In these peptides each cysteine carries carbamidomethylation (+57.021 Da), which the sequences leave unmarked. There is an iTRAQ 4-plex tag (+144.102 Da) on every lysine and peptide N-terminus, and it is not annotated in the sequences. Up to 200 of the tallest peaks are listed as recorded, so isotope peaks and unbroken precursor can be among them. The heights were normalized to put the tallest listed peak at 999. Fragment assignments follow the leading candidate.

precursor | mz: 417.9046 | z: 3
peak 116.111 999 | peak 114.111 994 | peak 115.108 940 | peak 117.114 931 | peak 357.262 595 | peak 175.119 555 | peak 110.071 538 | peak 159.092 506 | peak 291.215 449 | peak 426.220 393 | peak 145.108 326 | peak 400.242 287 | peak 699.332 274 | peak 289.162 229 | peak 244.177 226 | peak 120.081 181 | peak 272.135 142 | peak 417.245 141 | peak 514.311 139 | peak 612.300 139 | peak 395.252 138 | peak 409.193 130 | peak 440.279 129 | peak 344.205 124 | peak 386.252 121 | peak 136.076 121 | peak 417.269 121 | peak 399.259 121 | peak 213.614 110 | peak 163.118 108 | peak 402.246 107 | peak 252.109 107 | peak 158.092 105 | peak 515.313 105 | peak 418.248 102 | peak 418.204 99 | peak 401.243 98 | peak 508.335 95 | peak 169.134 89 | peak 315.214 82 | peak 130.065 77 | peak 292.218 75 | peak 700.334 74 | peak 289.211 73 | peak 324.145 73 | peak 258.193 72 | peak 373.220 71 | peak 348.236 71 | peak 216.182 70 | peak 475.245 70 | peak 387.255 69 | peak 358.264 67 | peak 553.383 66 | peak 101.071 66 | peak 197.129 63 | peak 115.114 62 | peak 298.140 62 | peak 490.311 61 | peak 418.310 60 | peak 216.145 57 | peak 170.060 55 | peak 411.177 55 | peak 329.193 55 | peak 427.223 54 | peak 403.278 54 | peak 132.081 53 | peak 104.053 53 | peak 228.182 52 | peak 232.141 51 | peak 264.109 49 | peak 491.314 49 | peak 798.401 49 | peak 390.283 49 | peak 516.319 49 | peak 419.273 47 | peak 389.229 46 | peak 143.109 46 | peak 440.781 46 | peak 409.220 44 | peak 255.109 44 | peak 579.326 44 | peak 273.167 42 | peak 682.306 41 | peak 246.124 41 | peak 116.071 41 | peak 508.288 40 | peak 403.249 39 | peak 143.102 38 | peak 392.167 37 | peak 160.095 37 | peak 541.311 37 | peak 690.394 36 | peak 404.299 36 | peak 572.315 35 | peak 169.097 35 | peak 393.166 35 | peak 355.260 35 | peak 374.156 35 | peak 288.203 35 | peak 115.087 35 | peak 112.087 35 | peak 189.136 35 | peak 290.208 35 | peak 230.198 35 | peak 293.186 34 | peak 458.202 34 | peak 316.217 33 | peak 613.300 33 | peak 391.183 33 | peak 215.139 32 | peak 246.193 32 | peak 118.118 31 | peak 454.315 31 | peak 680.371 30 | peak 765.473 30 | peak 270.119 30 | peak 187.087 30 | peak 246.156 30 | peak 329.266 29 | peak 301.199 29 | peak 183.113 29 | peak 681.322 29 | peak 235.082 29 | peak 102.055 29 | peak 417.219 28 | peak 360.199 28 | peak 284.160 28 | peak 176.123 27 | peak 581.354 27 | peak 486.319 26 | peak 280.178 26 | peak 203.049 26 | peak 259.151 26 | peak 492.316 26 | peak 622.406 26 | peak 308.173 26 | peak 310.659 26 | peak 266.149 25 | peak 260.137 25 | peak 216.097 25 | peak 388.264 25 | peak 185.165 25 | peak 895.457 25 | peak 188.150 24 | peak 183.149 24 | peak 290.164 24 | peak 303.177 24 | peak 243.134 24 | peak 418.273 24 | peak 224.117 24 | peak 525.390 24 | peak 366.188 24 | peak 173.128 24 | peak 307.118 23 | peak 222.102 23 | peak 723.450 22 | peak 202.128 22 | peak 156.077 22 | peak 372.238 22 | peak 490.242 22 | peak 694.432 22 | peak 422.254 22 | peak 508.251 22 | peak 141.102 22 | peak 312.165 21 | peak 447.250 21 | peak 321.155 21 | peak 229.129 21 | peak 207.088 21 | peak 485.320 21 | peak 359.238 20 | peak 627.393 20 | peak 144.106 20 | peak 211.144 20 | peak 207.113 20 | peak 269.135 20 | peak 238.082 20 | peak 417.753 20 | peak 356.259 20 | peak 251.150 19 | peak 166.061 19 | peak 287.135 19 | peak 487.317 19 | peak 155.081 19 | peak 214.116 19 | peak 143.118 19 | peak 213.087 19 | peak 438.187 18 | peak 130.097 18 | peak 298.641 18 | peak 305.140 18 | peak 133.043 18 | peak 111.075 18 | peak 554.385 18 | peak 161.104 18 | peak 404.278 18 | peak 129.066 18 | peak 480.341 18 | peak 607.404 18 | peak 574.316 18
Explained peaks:
  175.119 y1
  289.162 y2
  426.220 y3
  213.614 y3 2+
  612.300 y4
  699.332 y5
  798.401 y6
  895.457 y7
  244.177 b1
  357.262 b2
  454.315 b3
  553.383 b4
  158.092 y1-NH3
  272.135 y2-NH3
  409.193 y3-NH3
  298.140 y4-NH3 2+
  681.322 y5-H2O
  682.306 y5-NH3
  622.406 b5-H2O
  216.182 a1
  329.266 a2
  525.390 a4
  169.134 int(PV-CO)
  183.149 int(LP-CO)
  197.129 int(PV)
  211.144 int(LP)
  252.109 int(HN)
  266.149 int(PVS-H2O)
  284.160 int(PVS)
  324.145 int(WH)
  393.166 int(SWH-H2O)
  411.177 int(SWH)
  438.187 int(WHN)
  110.071 imm H
  112.087 imm R-NH3
  159.092 imm W
  145.108 cleaved tag
  114.111 reporter
  115.108 reporter
  115.114 reporter
  116.111 reporter
  117.114 reporter
  111.075 imm H M+1
  118.118 reporter M+1
  160.095 imm W M+1
  176.123 y1 M+1
  214.116 y3 2+ M+1
  290.164 y2 M+1
  298.641 y4-NH3 2+ M+1
  358.264 b2 M+1
  427.223 y3 M+1
  554.385 b4 M+1
  613.300 y4 M+1
  700.334 y5 M+1
Assignment: VLPVSWHNR (0.90)
Modifications: only the fixed ones
Elemental formula: C55[13C]3H90N17[15N]O13
Precursor error: -6.9 ppm
Bonds covered: 8 of 8
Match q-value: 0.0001
From protein: Lactadherin (Mfge8, P21956)
Location: 445-453

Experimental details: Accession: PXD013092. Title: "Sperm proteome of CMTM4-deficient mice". The material is from Mus musculus. Conditions of this sample: material: sperm; itraq mix: Cmtm4 knockout and wild type. The proteins underwent trypsin digestion. Acquisition instrument: Q Exactive.